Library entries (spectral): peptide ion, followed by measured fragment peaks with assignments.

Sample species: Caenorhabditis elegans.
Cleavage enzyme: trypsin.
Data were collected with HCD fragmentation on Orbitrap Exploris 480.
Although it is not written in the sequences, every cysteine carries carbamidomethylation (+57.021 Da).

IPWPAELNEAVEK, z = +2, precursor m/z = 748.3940
  120.080,6%
  125.071,9%
  126.055,2%
  129.102,5% = y1-H2O
  130.086,3% = y1-NH3
  136.075,4%
  147.112,9% = y1
  159.091,33% = immonium W
  169.133,4%
  170.060,5%
  171.112,3% = internal AV
  173.128,3%
  175.119,3%
  183.148,15% = a2
  197.127,5%
  199.106,3%
  201.123,2%
  211.143,21% = b2
  256.143,23% = internal PW-CO
  258.144,2% = y2-H2O
  276.153,5% = y2
  284.138,32% = internal PW
  293.607,2%
  298.137,3% = internal PAE
  298.176,5%
  375.222,4% = y3
  397.221,15% = b3
  488.316,3%
  525.267,2% = internal PAELN
  541.271,2% = y10-H2O++
  550.281,22% = y10++
  600.331,12%
  634.805,5% = y11-NH3++
  641.855,6%
  643.322,18% = y11++
  654.312,4%
  689.345,4% = y6
  691.858,10%
  692.352,9%
  699.384,4%
  702.408,3%
  725.340,5%
  802.426,6% = y7
  824.413,3%
  888.513,9%
  908.461,2%
  911.432,2%
  931.468,8% = y8
  953.461,4%
  987.570,3%
  1002.497,12% = y9
  1021.494,3%
  1050.516,2% = b9
  1099.557,100% = y10
  1100.852,2%
  1102.599,3%
  1121.554,4% = b10
  1185.688,3%
  1199.654,25%
  1234.588,3%
  1285.633,17% = y11
  1300.710,7%
  1359.643,3%
  1427.886,2%
Chance of being right: 99%

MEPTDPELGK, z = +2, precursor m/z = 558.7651
  120.080,8%
  129.101,28% = y1-H2O
  136.075,35%
  175.119,9%
  188.073,36%
  196.476,6%
  199.107,10% = internal PT
  204.134,7% = y2
  217.135,9%
  227.102,10% = internal EP
  233.094,80% = a2
  240.477,6%
  246.218,6%
  261.087,36% = b2
  314.131,6% = internal PTD
  317.216,8% = y3
  428.722,100% = y8++
  540.227,11% = internal PTDPE
  543.310,71% = y5
  653.308,15% = internal PTDPEL
  658.345,18% = y6
  759.381,35% = y7
  769.368,8%
  856.439,83% = y8
Chance of being right: 99%

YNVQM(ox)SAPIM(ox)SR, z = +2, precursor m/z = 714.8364
  136.075,62% = immonium Y
  214.118,10% = internal NV
  228.133,14% = internal VQ
  250.120,11% = a2
  261.087,15% = b2-NH3
  262.150,10% = y2
  270.108,17%
  278.112,100% = b2
  353.765,9%
  377.178,26% = b3
  493.224,8%
  505.238,9% = b4
  517.744,19% = y9-H2O++
  526.747,13% = y9++
  555.322,28% = y5-CH4SO
  619.318,79% = y5
  620.331,20%
  626.343,9%
  681.969,11%
  682.351,13%
  690.357,25% = y6
  777.385,54% = y7
  860.425,34% = y8-CH4SO
  924.421,56% = y8
  971.448,11%
  988.489,42% = y9-CH4SO
  1006.534,22%
  1052.484,37% = y9
  1087.536,15%
  1151.547,10% = y10
  1185.538,10%
  1234.718,11%
Chance of being right: 99%

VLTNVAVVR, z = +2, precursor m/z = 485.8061
  120.080,4%
  129.065,2%
  129.101,4%
  131.824,1%
  136.075,3%
  137.130,1%
  147.112,1%
  175.118,13% = y1
  180.146,1%
  181.061,1%
  185.164,62% = a2
  195.087,1%
  198.087,3% = internal TN-H2O
  199.069,2%
  213.159,26% = b2
  215.137,11% = internal LT
  216.097,8% = internal TN
  225.994,1%
  243.133,7%
  257.160,3% = y2-NH3
  274.186,6% = y2
  296.194,2% = b3-H2O
  314.205,5% = b3
  315.166,3% = internal TNV
  329.183,2% = internal LTN
  341.183,1%
  342.156,2%
  373.253,9% = y3
  386.201,2% = internal TNVA
  402.246,1%
  427.263,8% = y4-NH3
  428.252,4% = b4
  444.291,40% = y4
  468.291,2%
  476.799,6% = precursor-H2O++
  477.292,2% = precursor-NH3++
  527.309,1%
  531.285,2%
  543.357,18% = y5
  618.317,9%
  640.372,3% = y6-NH3
  657.401,27% = y6
  714.419,2%
  731.403,13%
  741.427,3% = y7-NH3
  758.448,100% = y7
  768.430,4%
  769.428,5%
  853.531,3%
  860.440,4%
  871.530,10% = y8
Chance of being right: 99%

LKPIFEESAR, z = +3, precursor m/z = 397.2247
  120.080,100% = immonium F
  129.102,56%
  130.086,8%
  131.117,4%
  136.075,9%
  147.112,16%
  158.092,3% = y1-NH3
  175.118,17% = y1
  183.113,4%
  183.148,24% = internal PI-CO
  185.164,4%
  191.117,12%
  197.091,4%
  211.143,11% = internal PI
  212.667,7%
  221.103,3%
  242.150,3%
  242.184,4% = b2
  246.155,5% = y2
  248.160,4%
  249.159,3%
  254.113,4%
  263.688,15%
  277.117,3% = internal FE
  286.200,4%
  305.177,3%
  325.149,3%
  327.204,3%
  329.151,6%
  333.186,25% = y3
  354.710,4%
  358.212,5% = internal PIF
  367.234,10%
  371.239,9%
  374.204,3%
  387.691,3%
  392.213,20%
  403.215,3%
  411.730,5%
  425.138,4%
  444.219,7% = y4-H2O
  462.228,31% = y4
  470.305,4%
  474.741,5% = y8++
  476.752,5%
  485.262,10%
  486.309,4%
  487.255,3% = internal PIFE
  488.317,5%
  505.294,4%
  514.302,4%
  538.787,4% = y9++
  553.274,7%
  572.208,6%
  573.265,11% = y5-H2O
  591.270,23% = y5
  615.349,3%
  652.377,3%
  664.307,6%
  685.287,7%
  708.408,3%
  720.328,3% = y6-H2O
  738.339,16% = y6
  851.425,4% = y7
Chance of being right: 99%